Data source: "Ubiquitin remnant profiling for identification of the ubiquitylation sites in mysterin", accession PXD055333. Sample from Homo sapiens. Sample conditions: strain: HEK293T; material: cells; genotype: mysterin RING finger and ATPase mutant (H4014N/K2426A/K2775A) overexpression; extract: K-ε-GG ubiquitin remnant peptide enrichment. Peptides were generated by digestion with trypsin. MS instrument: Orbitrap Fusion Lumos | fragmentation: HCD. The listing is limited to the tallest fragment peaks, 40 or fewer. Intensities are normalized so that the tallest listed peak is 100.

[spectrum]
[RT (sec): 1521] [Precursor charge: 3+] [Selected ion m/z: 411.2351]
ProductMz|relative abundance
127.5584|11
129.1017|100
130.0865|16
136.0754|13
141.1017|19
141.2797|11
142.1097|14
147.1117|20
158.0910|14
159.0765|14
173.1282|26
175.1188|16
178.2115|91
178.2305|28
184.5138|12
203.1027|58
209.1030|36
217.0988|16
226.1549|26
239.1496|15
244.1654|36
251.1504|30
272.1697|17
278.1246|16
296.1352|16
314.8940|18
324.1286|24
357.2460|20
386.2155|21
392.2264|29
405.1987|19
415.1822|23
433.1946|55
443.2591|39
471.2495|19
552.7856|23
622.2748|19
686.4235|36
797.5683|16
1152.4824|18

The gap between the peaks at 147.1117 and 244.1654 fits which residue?
Observed 97.0537, residue mass 97.0528, matched to proline (P).

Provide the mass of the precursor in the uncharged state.
1230.683 Da, found by subtracting 1.00728 from the m/z and multiplying the difference by 3.

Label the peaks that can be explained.
147.1117 [y(1)]; 244.1654 [y(2)]; 357.2460 [y(3)]; 686.4235 [y(5)]; 209.1030 [b(2)]; 296.1352 [b(3)]; 433.1946 [b(4)]; 217.0988 [b(4)++]; 129.1017 [y(1)-H2O]; 130.0865 [y(1)-NH3]; 226.1549 [y(2)-H2O]; 278.1246 [b(3)-H2O]; 415.1822 [b(4)-H2O]; 405.1987 [a(4)]; 443.2591 [internal-ISK[GG]]

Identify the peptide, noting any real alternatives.
1. HASHISK[GG]LPK (secure)

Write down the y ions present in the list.
y1, y2, y3 and y5.

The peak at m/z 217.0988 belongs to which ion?
At m/z 217.0988 the ion is b(4)++, which denotes the first 4 residues (HASH), charge 2+.

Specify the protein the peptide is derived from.
Poly [ADP-ribose] polymerase 1 (PARP1, P09874), residues 934 to 943.

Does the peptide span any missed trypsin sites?
No, none.